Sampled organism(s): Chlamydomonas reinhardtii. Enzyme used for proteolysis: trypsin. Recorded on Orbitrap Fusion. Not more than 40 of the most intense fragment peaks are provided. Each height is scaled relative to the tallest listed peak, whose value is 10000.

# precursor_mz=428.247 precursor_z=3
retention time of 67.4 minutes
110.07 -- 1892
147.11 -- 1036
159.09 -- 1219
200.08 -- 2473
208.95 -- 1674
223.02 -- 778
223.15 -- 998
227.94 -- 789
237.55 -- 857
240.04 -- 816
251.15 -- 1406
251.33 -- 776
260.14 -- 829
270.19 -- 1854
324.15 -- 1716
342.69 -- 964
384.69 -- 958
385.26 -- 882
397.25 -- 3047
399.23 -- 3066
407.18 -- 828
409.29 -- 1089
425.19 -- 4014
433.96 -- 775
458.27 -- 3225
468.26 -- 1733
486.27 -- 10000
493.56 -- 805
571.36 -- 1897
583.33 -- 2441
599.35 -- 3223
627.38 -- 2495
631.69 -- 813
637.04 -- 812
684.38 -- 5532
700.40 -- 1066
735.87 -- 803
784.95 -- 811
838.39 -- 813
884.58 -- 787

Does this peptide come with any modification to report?
No reportable modification.

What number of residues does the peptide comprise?
Number of residues: 10.

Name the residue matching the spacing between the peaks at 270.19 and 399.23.
Measured gap 129.04 versus residue mass 129.04: a match to glutamate (E).

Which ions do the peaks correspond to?
147.11: y1 +K
397.25: y3 +HL
583.33: y4 +W
684.38: y5 +T
342.69: y5^2
270.19: b2 +RI
399.23: b3 +E
486.27: b4 +S
599.35: b5 +I
700.40: b6 +T
468.26: b4-H2O
458.27: a4
571.36: a5
223.15: int HL-CO
251.15: int HL
324.15: int WH
407.18: int TWH-H2O
425.19: int TWH
110.07: imm. H
159.09: imm. W

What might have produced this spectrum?
RIESITWHLK, probability 99%